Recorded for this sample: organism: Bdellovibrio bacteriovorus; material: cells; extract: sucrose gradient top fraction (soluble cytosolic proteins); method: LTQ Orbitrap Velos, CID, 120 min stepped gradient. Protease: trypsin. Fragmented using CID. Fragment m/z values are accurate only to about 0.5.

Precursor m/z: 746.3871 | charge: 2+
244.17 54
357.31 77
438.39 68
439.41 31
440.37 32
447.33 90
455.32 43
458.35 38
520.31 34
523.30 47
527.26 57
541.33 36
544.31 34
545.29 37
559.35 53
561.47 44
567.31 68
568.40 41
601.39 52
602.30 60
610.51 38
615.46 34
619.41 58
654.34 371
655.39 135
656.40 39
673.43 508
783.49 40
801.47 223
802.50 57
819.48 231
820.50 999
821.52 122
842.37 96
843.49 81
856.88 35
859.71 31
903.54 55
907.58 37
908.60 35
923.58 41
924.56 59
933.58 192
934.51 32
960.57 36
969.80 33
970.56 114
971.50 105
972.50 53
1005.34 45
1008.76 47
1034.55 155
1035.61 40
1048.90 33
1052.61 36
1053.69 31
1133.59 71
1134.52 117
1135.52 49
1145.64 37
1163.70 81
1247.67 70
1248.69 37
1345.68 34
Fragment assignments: y4+ (447.33); y6+ +PE (673.43); y7+ +F (820.50); y8+ +L (933.58); y9+ +T (1034.55); y10+ +E (1163.70); b4+ (458.35); b7+ +TLF (819.48); b12+ (1345.68); y10-H2O+ (1145.64); b4-H2O+ (440.37); b5-H2O+ (541.33); b6-H2O+ (654.34); b7-H2O+ (801.47); y7+ M+1 (821.52); y8+ M+1 (934.51); y9+ M+1 (1035.61)
Peptide: TVQETLFPETQAK, very strong
PTMs: none | Theoretical neutral mass: 1490.7617 Da | Error: -1.4 ppm | Bonds covered: 7 of 12 | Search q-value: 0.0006 | Protein match: Sigma factor sigB regulation protein rsbU (B9G79_07190, A0A1Z3N7H7)